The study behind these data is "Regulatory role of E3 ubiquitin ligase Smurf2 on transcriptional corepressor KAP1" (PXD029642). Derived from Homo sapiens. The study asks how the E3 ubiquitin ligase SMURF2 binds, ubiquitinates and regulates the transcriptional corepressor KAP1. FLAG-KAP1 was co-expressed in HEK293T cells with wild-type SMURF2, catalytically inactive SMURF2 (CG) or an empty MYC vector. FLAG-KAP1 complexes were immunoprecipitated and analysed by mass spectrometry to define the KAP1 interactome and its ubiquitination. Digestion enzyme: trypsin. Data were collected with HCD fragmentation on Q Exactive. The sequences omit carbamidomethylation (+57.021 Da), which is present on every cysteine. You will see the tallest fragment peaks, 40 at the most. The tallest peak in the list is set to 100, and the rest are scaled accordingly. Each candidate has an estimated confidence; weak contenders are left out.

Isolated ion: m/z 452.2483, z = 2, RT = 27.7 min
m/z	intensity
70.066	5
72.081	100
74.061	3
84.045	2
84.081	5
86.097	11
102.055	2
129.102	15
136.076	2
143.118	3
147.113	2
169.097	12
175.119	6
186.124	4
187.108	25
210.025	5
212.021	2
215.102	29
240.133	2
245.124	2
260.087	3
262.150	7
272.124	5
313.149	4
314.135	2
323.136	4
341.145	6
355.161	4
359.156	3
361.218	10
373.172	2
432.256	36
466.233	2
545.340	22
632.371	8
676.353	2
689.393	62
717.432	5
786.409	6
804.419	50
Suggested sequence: VN[+0.9840]GSLAVSR
Reliability: 99%
PTMs: deamidation on N2
Precursor error: -0.1 ppm
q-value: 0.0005
Observed mass: 902.482 Da
Order not shown by the fragments: none
Annotated peaks: y1 (175.119), y2 (262.150), y3 (361.218), y4 (432.256), y5 (545.340), y6 (632.371), y7 (689.393), y8 (804.419), b2 (215.102), b3 (272.124), b4 (359.156), y2-17 (245.124), y8-18 (786.409), b4-18 (341.145), a2 (187.108), int N[+0.9840]GS (260.087), int N[+0.9840]GSL (373.172), imm. V (72.081), imm. L/I (86.097)